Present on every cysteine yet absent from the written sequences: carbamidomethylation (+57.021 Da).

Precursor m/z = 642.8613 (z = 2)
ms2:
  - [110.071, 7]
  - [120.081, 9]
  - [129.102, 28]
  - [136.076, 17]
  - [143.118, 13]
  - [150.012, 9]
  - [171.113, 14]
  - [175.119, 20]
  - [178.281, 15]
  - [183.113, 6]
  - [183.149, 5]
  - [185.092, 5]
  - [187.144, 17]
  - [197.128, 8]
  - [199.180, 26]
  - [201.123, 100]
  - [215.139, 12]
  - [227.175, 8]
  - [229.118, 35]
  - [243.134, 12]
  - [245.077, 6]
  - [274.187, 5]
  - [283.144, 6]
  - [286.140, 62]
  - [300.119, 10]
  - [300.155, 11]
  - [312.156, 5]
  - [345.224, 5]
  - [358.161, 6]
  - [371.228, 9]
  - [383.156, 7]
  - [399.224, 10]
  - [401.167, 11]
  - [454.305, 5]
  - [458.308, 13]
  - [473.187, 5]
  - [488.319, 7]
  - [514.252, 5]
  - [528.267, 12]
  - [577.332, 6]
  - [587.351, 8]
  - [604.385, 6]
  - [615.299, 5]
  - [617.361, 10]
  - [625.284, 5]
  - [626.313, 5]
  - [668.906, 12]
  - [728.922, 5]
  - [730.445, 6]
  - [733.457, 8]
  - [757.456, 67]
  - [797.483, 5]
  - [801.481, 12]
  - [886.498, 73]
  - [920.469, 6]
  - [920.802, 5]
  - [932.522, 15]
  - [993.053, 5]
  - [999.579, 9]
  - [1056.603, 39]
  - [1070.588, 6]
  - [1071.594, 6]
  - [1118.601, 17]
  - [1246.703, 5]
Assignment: DLGLEIGELAVR (0.99)
PTMs: none | Molecular formula: C56H97N15O19 | Monoisotopic mass: 1283.7085 Da | Mass error: -0.4 ppm | Source protein: Protocadherin beta-2 (PCDHB2, Q9Y5E7) | Protein positions: 53-64 | Organism: Homo sapiens | Order not fixed by the main ion series: D1-L2, I6-G7
Peak identities: 143.118 = int. LG-CO, 171.113 = int. LG, 175.119 = y1, 201.123 = a2, 215.139 = int. LE-CO, 229.118 = b2, 243.134 = int. LE, 274.187 = y2, 286.140 = b3, 300.155 = int. GLE, 345.224 = y3, 371.228 = a4, 399.224 = b4, 458.308 = y4, 528.267 = b5, 587.351 = y5, 757.456 = y7, 886.498 = y8, 999.579 = y9, 1056.603 = y10

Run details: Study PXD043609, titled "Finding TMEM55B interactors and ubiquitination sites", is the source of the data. This one is from Homo sapiens. Sample conditions: strain: U2OS; material: cells; genotype: overexpression of TMEM55B-GFP; extract: GFP immunoprecipitation, gel bands. Proteolysis was carried out with trypsin. Instrument: Orbitrap Fusion Lumos, HCD.